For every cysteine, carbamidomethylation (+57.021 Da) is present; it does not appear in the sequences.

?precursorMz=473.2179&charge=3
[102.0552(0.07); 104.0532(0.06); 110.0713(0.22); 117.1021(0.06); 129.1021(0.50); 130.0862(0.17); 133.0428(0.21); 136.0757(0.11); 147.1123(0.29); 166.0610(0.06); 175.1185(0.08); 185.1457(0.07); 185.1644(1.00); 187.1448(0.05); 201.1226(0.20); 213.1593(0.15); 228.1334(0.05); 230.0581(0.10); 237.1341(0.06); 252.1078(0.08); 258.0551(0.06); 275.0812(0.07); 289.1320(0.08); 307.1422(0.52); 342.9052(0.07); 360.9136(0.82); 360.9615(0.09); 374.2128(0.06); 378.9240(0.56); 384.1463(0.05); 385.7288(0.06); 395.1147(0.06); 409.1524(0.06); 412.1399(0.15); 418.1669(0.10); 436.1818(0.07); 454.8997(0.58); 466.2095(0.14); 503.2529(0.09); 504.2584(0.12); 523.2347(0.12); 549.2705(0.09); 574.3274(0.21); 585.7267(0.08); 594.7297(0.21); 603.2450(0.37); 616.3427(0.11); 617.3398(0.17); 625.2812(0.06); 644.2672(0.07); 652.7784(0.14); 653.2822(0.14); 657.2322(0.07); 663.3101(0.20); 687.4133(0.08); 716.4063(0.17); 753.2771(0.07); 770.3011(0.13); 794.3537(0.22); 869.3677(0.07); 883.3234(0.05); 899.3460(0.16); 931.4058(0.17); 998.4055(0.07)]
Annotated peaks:
102.0552 → E immonium
104.0532 → M immonium
110.0713 → H immonium
129.1021 → y1-H2O
130.0862 → y1-NH3
133.0428 → C(cam) immonium
147.1123 → y1
185.1644 → a2
213.1593 → b2
228.1334 → internal NL
252.1078 → internal NH
275.0812 → internal CN
289.1320 → y2-H2O
307.1422 → y2
412.1399 → internal CNH
436.1818 → y3
466.2095 → y7++
523.2347 → y8++
549.2705 → y4
594.7297 → y9-NH3++
603.2450 → y9++
644.2672 → y10-NH3++
652.7784 → y10++
653.2822 → y10++ isotope
663.3101 → y5
794.3537 → y6
869.3677 → b7
931.4058 → y7
Sequence: LVCNHMNLECK
ID confidence: confident
Modified residues: only the fixed ones; Formula: C57H96N18O18S3; Calculated mass: 1416.6312 Da; Share of listed intensity explained: 53%; Backbone bonds with an ion: 10 of 10; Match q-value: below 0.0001; Precursor neutral mass: 1416.632 Da; Residues whose order the peaks leave open: none

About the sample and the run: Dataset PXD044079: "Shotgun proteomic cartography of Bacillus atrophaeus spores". Source organism: Bacillus atrophaeus ATCC 9372. The sample: strain: ATCC 9372; material: spores; extract: SDS-PAGE single band, trypsin digest. enzyme=trypsin. Acquisition was done on Q Exactive HF.